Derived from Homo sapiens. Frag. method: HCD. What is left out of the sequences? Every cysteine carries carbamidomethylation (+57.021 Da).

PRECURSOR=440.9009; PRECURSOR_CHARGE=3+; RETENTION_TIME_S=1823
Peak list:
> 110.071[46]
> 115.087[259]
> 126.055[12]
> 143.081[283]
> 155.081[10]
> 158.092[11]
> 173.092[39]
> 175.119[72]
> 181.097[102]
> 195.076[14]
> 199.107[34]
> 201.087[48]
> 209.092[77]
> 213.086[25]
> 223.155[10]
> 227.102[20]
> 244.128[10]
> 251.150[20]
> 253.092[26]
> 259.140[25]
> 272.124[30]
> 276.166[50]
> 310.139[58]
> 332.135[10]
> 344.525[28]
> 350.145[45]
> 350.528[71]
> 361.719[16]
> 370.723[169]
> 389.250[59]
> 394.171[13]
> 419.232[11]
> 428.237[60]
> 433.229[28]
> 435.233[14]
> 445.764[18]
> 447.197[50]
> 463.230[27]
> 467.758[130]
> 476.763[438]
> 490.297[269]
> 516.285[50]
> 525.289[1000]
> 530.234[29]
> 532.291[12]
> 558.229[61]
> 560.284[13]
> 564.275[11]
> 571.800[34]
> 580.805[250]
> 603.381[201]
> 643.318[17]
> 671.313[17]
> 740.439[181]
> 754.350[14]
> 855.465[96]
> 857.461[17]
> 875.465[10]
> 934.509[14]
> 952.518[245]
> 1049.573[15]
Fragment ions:
| m/z | ion |
|---|---|
| 110.071 | immonium H |
| 115.087 | a2 |
| 143.081 | b2 |
| 158.092 | y1-NH3 |
| 173.092 | int. AE-CO |
| 175.119 | y1 |
| 199.107 | int. EP-CO |
| 201.087 | int. AE |
| 209.092 | int. EP-H2O |
| 213.086 | int. PD |
| 223.155 | int. HL-CO |
| 227.102 | int. EP |
| 244.128 | a3 |
| 251.150 | int. HL |
| 253.092 | int. DH |
| 259.140 | y2-NH3 |
| 272.124 | b3 |
| 276.166 | y2 |
| 310.139 | int. PPD |
| 350.145 | int. PDH |
| 350.528 | y9+++ |
| 361.719 | y6-H2O++ |
| 370.723 | y6++ |
| 389.250 | y3 |
| 419.232 | y7-H2O++ |
| 428.237 | y7++ |
| 447.197 | int. PPDH |
| 463.230 | int. PDHL |
| 467.758 | y8-H2O++ |
| 476.763 | y8++ |
| 490.297 | y4 |
| 516.285 | y9-H2O++ |
| 525.289 | y9++ |
| 560.284 | int. PPDHL |
| 564.275 | int. PDHLT |
| 580.805 | y10-H2O++ |
| 603.381 | y5 |
| 740.439 | y6 |
| 855.465 | y7 |
| 934.509 | y8-H2O |
| 952.518 | y8 |
| 1049.573 | y9 |
Peptide: AAEPPDHLTITR
Confidence in the match: 99%
Modified residues: none
Elemental formula: C57H93N17O19
Matched intensity: 91%
Bond coverage: 10 of 11
Observed mass: 1319.681 Da
Residues the ladder does not order: none